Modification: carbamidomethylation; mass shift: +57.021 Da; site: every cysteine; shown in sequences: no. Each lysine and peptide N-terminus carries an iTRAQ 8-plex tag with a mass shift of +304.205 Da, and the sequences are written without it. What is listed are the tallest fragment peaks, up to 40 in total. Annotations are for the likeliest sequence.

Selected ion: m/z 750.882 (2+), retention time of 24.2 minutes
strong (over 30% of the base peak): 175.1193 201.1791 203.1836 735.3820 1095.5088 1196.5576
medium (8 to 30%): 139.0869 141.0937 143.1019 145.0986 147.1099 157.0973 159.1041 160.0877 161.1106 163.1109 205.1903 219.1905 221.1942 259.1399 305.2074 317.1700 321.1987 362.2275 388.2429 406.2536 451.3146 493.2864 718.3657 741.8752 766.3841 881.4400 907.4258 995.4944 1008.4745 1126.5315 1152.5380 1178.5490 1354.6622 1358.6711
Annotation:
175.1193 → y1 +R
735.3820 → y7
907.4258 → y9 +GD
1008.4745 → y10 +T
1095.5088 → y11 +S
406.2536 → b1 +T
493.2864 → b2 +S
766.3841 → b5 +TGD
995.4944 → b8 +GTA
1126.5315 → b9 +M
259.1399 → y2-NH3
718.3657 → y7-NH3
741.8752 → parent-H2O++
Interpretation: TSTGDGTAMVTR (confidence 0.99)
Molecular formula: C53[13C]7H105N18[15N]O23S
Cleavages seen: 7 of 11
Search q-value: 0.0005
Measured neutral mass: 1499.749 Da
Order not shown by the fragments: G4-D5, G6-A8, V10-T11

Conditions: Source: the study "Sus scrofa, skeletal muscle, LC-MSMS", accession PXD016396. Organism of origin: Sus scrofa domesticus. Weaned piglets were fed a control diet (1.31% lysine), a lysine-deficient diet (0.83%), or a lysine-deficient diet followed by rescue with the control level, to test whether satellite cells and the mTORC1 pathway mediate lysine-driven muscle growth. Longissimus dorsi muscle from day 28 was analysed by 8-plex iTRAQ proteomics, with the three diet groups multiplexed in each run. The sample: run type: fraction series; strain: Duroc x Landrace x Large White crossbred; material: longissimus dorsi skeletal muscle; multiplexed diets: control (1.31% lysine), lysine deficiency (0.83% lysine), lysine rescue, pooled reference; fraction: 10. The protein sample was treated with trypsin for digestion. Fragmentation: HCD; instrument: Orbitrap Fusion.